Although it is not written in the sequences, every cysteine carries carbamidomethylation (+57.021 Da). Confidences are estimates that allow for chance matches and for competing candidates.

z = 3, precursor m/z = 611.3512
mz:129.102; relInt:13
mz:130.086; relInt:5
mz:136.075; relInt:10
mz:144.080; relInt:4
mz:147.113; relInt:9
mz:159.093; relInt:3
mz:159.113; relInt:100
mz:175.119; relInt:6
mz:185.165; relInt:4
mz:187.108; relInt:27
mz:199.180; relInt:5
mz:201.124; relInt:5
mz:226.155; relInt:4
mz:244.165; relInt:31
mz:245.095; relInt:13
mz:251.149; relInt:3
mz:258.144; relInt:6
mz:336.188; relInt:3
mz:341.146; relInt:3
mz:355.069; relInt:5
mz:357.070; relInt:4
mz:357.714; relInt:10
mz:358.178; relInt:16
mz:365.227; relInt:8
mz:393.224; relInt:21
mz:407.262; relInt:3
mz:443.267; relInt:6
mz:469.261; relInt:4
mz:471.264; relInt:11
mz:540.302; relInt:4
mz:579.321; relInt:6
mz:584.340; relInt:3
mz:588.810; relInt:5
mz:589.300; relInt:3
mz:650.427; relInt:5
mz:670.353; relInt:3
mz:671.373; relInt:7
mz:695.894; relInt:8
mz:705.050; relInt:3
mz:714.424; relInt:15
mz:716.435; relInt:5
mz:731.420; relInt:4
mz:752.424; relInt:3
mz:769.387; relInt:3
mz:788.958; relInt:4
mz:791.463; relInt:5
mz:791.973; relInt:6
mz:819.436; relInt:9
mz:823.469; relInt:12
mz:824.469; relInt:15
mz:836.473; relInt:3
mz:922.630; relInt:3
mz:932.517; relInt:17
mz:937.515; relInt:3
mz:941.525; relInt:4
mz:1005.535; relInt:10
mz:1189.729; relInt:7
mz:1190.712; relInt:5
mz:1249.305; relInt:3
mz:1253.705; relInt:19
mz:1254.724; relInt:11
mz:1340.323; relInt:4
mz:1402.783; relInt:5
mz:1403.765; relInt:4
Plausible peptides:
- SVAAIHPSLEIPM[Oxidation]LIPK: 99%
Elemental formula: C84H142N20O23S
Monoisotopic mass: 1831.0277 Da
Bond coverage: 9 of 16
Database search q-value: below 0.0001
Protein match: Phosphoribosyl pyrophosphate synthase-associated protein 2 (Prpsap2, Q8R574)
Residues: 233-249
Protein's organism: Mus musculus
Marked peaks:
  147.113 y1
  244.165 y2
  714.424 y6
  357.714 y6^2+
  1253.705 y11
  695.894 y12^2+
  752.424 y13^2+
  823.469 y15^2+
  187.108 b2
  258.144 b3
  579.321 b6
  1005.535 b10
  129.102 y1-H2O
  130.086 y1-NH3
  226.155 y2-H2O
  650.427 y6-CH4SO
  159.113 a2
  201.124 internal SL
  245.095 internal PM[Oxidation]
  251.149 internal IH
  358.178 internal IPM[Oxidation]
  393.224 internal AAIH
  471.264 internal IPM[Oxidation]L
  540.302 internal PSLEI

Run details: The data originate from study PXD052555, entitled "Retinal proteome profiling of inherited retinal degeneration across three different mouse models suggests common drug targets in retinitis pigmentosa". Sample from Mus musculus. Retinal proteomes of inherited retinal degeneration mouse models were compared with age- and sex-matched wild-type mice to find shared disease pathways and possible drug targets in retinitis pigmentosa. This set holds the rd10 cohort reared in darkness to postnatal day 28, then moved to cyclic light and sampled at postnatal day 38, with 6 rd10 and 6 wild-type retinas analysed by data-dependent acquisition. Recorded for this sample: material: retina; genotype: Pde6b rd10 homozygous; health: retinitis pigmentosa model; time: postnatal day 38; setting: dark rearing to postnatal day 28, then cyclic light rearing for 9 days; sex: male. Digestion of the proteins employed trypsin. Fragmentation by HCD; spectra measured on Q Exactive.